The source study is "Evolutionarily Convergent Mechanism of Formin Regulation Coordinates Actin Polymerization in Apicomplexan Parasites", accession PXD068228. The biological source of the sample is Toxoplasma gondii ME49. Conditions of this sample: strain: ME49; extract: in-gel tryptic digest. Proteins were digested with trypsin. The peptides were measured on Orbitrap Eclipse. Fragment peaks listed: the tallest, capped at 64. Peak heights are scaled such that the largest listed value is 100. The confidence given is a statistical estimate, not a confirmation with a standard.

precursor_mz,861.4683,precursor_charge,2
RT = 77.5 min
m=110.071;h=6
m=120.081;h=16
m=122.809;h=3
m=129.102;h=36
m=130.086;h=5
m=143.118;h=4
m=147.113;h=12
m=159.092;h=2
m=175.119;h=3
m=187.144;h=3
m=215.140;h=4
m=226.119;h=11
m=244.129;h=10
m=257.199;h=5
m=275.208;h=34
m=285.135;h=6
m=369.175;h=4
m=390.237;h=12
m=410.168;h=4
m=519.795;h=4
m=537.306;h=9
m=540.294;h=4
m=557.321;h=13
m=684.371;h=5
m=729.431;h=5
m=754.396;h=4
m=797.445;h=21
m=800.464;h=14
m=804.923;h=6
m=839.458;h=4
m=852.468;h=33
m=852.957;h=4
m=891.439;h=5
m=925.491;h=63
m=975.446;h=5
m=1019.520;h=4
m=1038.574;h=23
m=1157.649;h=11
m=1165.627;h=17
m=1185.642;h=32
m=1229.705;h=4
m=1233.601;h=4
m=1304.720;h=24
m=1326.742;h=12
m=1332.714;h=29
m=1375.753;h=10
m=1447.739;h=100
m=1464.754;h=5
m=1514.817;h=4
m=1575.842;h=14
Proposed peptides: {"ITWRPGVDIFFDKK": "90%"}
Formula: C83H124N20O20; Matched intensity: 79%; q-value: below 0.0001
Peak annotations: 120.081 imm. F, 129.102 y1-18, 130.086 y1-17, 147.113 y1, 159.092 imm. W, 187.144 a2, 215.140 b2, 244.129 internal DK, 257.199 y2-18, 275.208 y2, 369.175 internal PGVD, 390.237 y3, 519.795 b9^2+, 537.306 y4, 540.294 b4-17, 557.321 b4, 684.371 y5, 852.468 prec-18^2+, 852.957 prec-17^2+, 925.491 b8, 1038.574 b9, 1157.649 a10, 1165.627 y10, 1185.642 b10, 1304.720 a11, 1332.714 b11, 1447.739 b12, 1575.842 b13